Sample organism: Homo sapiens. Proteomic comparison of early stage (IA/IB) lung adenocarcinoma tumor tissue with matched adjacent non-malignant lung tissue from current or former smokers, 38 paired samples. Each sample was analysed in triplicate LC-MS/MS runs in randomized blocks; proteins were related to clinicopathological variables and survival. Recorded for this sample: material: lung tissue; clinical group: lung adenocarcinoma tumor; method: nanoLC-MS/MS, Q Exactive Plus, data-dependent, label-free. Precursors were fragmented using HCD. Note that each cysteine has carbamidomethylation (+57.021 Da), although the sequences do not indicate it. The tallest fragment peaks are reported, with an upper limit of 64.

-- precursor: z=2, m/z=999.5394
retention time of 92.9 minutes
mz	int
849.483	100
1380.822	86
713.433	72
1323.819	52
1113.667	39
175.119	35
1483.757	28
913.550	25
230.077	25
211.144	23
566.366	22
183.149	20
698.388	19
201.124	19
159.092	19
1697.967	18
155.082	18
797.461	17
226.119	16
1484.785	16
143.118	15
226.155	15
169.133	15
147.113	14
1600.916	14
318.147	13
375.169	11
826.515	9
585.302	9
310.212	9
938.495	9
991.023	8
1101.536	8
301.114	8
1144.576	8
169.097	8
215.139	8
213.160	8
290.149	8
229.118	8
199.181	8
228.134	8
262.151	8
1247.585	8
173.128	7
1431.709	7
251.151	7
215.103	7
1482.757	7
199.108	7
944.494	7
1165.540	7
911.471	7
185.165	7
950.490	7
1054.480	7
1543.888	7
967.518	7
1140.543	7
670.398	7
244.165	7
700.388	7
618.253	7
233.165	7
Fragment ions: {"155.082": "int PG", "169.097": "int AP", "173.128": "int IS-CO", "175.119": "y1", "183.149": "int PI-CO", "201.124": "int IS", "211.144": "int PI", "226.119": "int PQ", "230.077": "b2", "262.151": "y2", "301.114": "b3", "318.147": "int PGY", "375.169": "int PGYG", "585.302": "int PGYGPI", "618.253": "b6", "713.433": "y6", "826.515": "y7", "849.483": "y16++", "913.550": "y8", "991.023": "parent-NH3++", "1113.667": "y10", "1380.822": "y13", "1543.888": "y14", "1600.916": "y15", "1697.967": "y16"}
Plausible peptides:
1. DNAPGYGPIISSLPQLLSR	very strong, 99%
Modifications: none
Theoretical neutral mass: 1997.0582 Da
Explained intensity: 58%
Backbone bonds with an ion: 11 of 18
Protein's organism: Homo sapiens